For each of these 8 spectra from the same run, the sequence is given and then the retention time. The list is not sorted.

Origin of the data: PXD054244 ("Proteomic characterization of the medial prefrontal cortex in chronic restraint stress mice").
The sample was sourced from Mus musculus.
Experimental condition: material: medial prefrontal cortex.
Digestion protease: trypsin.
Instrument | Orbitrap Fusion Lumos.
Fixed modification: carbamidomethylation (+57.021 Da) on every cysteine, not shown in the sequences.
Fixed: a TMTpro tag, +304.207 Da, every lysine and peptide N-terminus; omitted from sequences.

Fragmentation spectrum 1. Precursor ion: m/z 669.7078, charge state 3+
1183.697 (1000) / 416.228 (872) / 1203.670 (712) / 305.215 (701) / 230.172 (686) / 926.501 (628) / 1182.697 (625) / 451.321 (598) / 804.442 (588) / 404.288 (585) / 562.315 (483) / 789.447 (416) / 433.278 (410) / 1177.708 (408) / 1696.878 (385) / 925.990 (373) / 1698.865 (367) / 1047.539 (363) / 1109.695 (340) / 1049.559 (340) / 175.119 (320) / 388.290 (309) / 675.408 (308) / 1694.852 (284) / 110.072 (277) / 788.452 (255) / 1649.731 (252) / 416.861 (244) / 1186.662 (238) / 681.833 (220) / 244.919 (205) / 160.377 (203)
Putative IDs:
- QELEPEEKPGSR	confident, 99%
Assignments:
175.12 y1
305.22 cleaved tag
416.23 y4
433.28 b1
562.32 b2
675.41 b3
788.45 int PEEK
804.44 b4
1186.66 y8-NH3
1203.67 y8
RT (min): 24.3

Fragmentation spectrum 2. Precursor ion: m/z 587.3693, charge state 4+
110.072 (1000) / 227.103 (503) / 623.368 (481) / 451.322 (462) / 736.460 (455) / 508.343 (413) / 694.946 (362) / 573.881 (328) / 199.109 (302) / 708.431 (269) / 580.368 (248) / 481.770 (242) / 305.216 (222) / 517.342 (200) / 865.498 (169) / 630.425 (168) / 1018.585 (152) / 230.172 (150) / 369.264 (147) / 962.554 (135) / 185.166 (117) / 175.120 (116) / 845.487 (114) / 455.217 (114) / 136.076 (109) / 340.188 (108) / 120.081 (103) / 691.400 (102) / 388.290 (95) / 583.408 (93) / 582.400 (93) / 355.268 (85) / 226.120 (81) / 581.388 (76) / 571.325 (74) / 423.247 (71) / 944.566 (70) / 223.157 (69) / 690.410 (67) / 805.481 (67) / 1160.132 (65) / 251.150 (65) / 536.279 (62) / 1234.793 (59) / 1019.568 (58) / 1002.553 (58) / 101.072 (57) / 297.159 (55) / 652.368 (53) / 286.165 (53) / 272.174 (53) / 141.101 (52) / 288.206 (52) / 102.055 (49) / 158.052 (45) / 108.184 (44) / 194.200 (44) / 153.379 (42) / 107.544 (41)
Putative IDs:
- KPQALLELHQEK	fairly confident, 90%
Assignments:
101.07 Q immonium
102.06 E immonium
110.07 H immonium
297.16 int PQA
305.22 cleaved tag
369.26 b1++
423.25 y4++
451.32 y1
517.34 b4++
573.88 b5++
580.37 y2
630.43 b6++
652.37 int PQALLE
690.41 y3-H2O
691.40 y3-NH3
694.95 b7++
708.43 y3
805.48 y11++
845.49 y4
RT (min): 32.9

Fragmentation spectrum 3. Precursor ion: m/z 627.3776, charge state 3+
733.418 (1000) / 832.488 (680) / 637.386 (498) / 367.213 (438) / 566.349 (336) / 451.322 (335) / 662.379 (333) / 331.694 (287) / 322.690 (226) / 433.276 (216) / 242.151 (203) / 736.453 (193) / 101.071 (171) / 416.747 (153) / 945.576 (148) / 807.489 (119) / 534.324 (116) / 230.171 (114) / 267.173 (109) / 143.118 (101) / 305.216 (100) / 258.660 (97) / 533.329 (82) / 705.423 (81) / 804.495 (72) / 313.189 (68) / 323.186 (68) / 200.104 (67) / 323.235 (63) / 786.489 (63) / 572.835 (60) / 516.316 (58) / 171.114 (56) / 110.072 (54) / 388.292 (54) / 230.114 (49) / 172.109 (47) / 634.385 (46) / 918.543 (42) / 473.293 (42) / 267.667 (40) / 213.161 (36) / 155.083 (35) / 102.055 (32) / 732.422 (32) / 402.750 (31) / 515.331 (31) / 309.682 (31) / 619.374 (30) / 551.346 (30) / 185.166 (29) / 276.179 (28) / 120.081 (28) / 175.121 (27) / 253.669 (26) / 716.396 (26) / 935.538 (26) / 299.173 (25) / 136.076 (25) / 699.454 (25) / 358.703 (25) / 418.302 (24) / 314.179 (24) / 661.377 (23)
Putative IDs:
- QTQAVLQAVADK	confident, 99%
Assignments:
101.07 Q immonium
143.12 int AV-CO
171.11 int AV
172.11 int QA-CO
185.17 int VL-CO
200.10 int QA
213.16 int VL
230.11 int TQ
242.15 int LQ
299.17 int QAV
305.22 cleaved tag
313.19 int LQA
433.28 b1
451.32 y1
516.32 b2-H2O
534.32 b2
566.35 y2
619.37 y3-H2O
634.39 a3
637.39 y3
662.38 b3
705.42 a4
716.40 b4-NH3
733.42 b4
736.45 y4
804.50 a5
807.49 y5
832.49 b5
935.54 y6
945.58 b6
RT (min): 41.0

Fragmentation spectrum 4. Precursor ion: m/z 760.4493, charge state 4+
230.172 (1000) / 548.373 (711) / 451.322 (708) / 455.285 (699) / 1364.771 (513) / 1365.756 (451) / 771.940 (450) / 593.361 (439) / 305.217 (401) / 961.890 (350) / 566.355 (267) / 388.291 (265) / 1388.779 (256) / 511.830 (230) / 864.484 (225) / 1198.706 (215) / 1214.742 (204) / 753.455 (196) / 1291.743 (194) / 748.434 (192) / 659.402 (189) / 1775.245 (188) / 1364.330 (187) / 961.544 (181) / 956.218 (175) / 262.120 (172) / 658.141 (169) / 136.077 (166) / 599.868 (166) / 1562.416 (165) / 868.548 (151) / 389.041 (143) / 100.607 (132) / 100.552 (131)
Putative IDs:
- GKDLYLEDQGLAEKDK	confident, 99%
Assignments:
136.08 Y immonium
305.22 cleaved tag
451.32 y1
455.29 b3++
511.83 b4++
566.36 y2
593.36 b5++
599.87 y5++
771.94 b8++
864.48 b10++
RT (min): 35.2

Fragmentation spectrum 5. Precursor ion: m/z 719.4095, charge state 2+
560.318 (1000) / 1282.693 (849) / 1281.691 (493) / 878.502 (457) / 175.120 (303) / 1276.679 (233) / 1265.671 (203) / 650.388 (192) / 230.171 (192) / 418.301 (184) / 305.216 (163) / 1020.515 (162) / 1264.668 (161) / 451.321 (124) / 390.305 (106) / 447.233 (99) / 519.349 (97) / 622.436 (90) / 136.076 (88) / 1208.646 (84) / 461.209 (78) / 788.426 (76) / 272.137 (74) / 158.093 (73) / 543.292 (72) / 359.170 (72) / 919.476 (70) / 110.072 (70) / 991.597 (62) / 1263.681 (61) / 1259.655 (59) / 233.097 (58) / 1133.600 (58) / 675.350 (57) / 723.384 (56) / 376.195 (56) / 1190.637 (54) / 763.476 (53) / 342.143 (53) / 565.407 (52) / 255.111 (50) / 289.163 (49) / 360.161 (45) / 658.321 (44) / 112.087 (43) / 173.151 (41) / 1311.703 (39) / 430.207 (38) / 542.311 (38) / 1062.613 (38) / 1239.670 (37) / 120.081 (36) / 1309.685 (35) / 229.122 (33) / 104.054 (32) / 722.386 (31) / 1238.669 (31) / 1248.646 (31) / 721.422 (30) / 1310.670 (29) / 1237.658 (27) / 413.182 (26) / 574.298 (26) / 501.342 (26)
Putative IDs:
- LTMLDIASNR	confident, 99%
Assignments:
104.05 M immonium
112.09 R-NH3 immonium
158.09 y1-NH3
175.12 y1
233.10 int TM
272.14 y2-NH3
289.16 y2
305.22 cleaved tag
359.17 y3-NH3
360.16 int MLD
376.20 y3
390.31 a1
418.30 b1
430.21 y4-NH3
447.23 y4
461.21 int TMLD
501.34 b2-H2O
519.35 b2
542.31 y5-H2O
543.29 y5-NH3
560.32 y5
650.39 b3
658.32 y6-NH3
675.35 y6
763.48 b4
788.43 y7
878.50 b5
919.48 y8
991.60 b6
1020.52 y9
1062.61 b7
RT (min): 46.0

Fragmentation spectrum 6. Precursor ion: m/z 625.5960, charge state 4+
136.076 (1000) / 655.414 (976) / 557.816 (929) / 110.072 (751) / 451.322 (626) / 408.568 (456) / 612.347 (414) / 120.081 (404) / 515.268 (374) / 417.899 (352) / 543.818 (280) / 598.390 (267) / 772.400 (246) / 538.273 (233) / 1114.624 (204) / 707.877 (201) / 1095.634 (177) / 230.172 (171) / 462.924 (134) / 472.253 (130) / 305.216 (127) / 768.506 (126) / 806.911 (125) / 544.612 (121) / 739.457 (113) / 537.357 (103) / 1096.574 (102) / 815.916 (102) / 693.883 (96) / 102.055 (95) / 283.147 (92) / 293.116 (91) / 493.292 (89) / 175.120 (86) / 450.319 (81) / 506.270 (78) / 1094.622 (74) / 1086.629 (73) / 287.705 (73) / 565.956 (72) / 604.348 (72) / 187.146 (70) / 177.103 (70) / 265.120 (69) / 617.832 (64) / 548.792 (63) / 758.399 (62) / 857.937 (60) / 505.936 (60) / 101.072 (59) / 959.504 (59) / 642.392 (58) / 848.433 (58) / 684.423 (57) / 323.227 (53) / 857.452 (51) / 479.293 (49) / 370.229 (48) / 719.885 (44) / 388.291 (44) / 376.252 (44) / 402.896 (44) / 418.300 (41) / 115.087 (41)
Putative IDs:
- IRPGEQEHYESTIGFK	confident, 99%
Assignments:
101.07 Q immonium
102.06 E immonium
110.07 H immonium
120.08 F immonium
136.08 Y immonium
265.12 int YE-CO
287.71 b2++
293.12 int YE
305.22 cleaved tag
417.90 b8+++
418.30 b1
451.32 y1
472.25 b9+++
493.29 b6++
515.27 b10+++
557.82 b7++
598.39 y2
617.83 b8-NH3++
655.41 y3
707.88 b9++
772.40 b10++
806.91 b11-H2O++
815.92 b11++
1086.63 a7
1114.62 b7
RT (min): 31.8

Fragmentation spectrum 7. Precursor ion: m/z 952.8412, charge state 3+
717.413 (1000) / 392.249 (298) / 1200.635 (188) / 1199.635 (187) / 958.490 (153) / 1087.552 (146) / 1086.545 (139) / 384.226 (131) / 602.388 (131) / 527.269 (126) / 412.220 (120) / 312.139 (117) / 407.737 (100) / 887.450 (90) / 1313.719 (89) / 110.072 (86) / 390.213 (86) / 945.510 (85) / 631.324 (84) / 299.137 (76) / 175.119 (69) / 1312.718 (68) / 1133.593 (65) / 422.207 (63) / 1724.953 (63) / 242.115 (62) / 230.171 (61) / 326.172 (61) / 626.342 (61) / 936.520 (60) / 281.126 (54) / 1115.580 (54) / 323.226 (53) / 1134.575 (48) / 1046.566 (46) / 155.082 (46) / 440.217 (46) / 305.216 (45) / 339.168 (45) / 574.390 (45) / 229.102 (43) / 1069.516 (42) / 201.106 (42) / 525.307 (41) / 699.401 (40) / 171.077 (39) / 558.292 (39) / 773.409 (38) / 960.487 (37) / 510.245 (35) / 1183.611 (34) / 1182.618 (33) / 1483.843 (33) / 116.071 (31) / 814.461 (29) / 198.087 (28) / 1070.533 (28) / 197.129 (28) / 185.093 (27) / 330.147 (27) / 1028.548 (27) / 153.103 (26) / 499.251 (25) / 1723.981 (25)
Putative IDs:
- SPLDPMTSPGSGLILQANFVHSQR	confident, 99%
Assignments:
110.07 H immonium
155.08 int PG
175.12 y1
185.09 int SP
201.11 int PM-CO
229.10 int PM
242.12 int SPG
299.14 int PGSG
305.22 cleaved tag
326.17 int PLD
390.21 y3
392.25 b1
412.22 int PGSGL
510.25 y4-NH3
525.31 int PGSGLI
527.27 y4
574.39 a3
602.39 b3
626.34 y5
699.40 b4-H2O
717.41 b4
773.41 y6
814.46 b5
887.45 y7
945.51 b6
958.49 y8
1028.55 b7-H2O
1046.57 b7
1069.52 y9-NH3
1086.55 y9
1087.55 y9 13C
1115.58 b8-H2O
1133.59 b8
1182.62 y10-NH3
1183.61 y10-NH3 13C
1199.64 y10
1200.64 y10 13C
1312.72 y11
1313.72 y11 13C
RT (min): 47.8

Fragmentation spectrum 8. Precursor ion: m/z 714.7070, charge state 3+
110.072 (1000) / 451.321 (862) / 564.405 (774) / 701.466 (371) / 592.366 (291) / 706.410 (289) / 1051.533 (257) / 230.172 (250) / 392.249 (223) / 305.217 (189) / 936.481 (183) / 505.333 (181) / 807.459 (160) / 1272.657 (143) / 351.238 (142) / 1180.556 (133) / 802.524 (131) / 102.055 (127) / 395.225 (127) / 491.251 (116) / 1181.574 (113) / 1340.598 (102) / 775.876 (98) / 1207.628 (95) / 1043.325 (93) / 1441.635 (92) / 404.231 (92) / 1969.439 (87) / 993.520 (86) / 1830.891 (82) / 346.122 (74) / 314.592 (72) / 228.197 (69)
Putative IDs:
- SLSNTEDECTHLK	confident, 99%
Assignments:
102.06 E immonium
110.07 H immonium
305.22 cleaved tag
351.24 y3++
392.25 b1
451.32 y1
505.33 b2
564.41 y2
592.37 b3
701.47 y3
706.41 b4
775.88 y10++
802.52 y4
807.46 b5
936.48 b6
1051.53 b7
1180.56 b8
1340.60 b9
1441.64 b10
RT (min): 26.8